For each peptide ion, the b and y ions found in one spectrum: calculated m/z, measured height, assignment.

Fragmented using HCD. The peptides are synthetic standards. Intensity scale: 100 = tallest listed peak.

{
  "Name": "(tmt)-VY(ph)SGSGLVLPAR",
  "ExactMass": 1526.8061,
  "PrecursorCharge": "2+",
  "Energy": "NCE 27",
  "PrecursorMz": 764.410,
  "ions": {"343.209": [100, "y3"], "1185.612": [77, "b9"], "456.293": [67, "y4"], "1072.528": [41, "b8"], "175.119": [32, "y1"], "329.239": [30, "b1"], "1199.582": [21, "y11"], "973.459": [20, "b7"], "1353.702": [17, "b11"], "555.361": [16, "y5"], "572.268": [8, "b2"], "725.467": [8, "y7"], "659.300": [7, "b3"], "716.322": [7, "b4"]}
}

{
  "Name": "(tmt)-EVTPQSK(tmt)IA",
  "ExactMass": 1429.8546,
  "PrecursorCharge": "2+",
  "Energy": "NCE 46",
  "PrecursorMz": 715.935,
  "ions": {"359.213": [100, "b1"], "458.281": [51, "b2"], "559.329": [38, "b3"], "872.540": [24, "y6"], "647.429": [16, "y4"], "784.440": [9, "b5"], "871.472": [5, "b6"], "671.411": [4, "b8 2+"], "775.488": [4, "y5"], "973.588": [4, "y7"], "614.869": [3, "b7 2+"], "487.298": [1, "y7 2+"], "656.382": [1, "b4"]}
}

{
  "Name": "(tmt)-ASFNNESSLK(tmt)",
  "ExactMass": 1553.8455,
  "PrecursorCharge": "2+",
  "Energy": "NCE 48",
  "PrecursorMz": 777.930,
  "ions": {"301.207": [100, "b1"], "388.239": [81, "b2"], "376.276": [57, "y1"], "649.351": [26, "b4"], "535.308": [21, "b3"], "489.360": [16, "y2"], "763.394": [16, "b5"], "663.424": [14, "y4"], "576.392": [13, "y3"], "892.436": [8, "b6"], "979.468": [5, "b7"], "792.466": [3, "y5"], "1066.500": [2, "b8"], "906.509": [1, "y6"]}
}

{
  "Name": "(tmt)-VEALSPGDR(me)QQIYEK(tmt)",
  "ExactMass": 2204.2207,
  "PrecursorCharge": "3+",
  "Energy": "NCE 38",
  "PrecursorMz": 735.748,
  "ions": {"729.434": [100, "b5"], "604.353": [98, "y7 2+"], "668.382": [79, "y3"], "376.276": [69, "y1"], "458.281": [67, "b2"], "642.402": [67, "b4"], "529.318": [57, "b3"], "329.239": [56, "b1"], "939.002": [49, "y14 2+"], "505.318": [48, "y2"], "874.481": [43, "y13 2+"], "782.420": [40, "y11 2+"], "781.466": [34, "y4"], "998.536": [32, "b8"], "909.524": [30, "y5"], "738.904": [27, "y10 2+"], "838.962": [20, "y12 2+"], "915.483": [18, "b14 2+"], "1037.583": [17, "y6"], "584.830": [15, "b9 2+"]}
}